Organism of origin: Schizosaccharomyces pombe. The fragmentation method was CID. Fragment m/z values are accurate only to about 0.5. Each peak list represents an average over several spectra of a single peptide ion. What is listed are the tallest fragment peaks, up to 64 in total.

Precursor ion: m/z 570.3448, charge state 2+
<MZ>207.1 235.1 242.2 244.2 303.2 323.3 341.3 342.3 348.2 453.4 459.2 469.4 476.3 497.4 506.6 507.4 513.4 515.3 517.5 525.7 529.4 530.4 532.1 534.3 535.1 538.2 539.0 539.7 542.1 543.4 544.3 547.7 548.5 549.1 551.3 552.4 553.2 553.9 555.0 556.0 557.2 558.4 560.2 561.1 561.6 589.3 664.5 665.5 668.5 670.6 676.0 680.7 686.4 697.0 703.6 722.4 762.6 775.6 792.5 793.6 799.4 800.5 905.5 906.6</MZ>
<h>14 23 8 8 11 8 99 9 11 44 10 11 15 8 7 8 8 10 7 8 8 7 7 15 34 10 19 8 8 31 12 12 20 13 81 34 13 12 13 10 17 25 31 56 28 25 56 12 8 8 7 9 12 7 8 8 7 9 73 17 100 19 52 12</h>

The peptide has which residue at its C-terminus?
Lysine (K)

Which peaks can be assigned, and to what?
207.1 → a2
235.1 → b2
244.2 → y2
323.3 → y3-H2O
341.3 → y3
348.2 → b3
453.4 → y8++
459.2 → b4-NH3
476.3 → b4
534.3 → y5-NH3
551.3 → y5
552.4 → y5 isotope
561.1 → precursor-H2O++
589.3 → b5
664.5 → y6
665.5 → y6 isotope
668.5 → b6-H2O
686.4 → b6
792.5 → y7
793.6 → y7 isotope
799.4 → b7
800.5 → b7 isotope
905.5 → y8
906.6 → y8 isotope

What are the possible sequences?
YAIQLPLPPK
Certainty: 0.99
Other possibilities: none

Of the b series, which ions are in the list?
b2, b3, b4, b5, b6 and b7.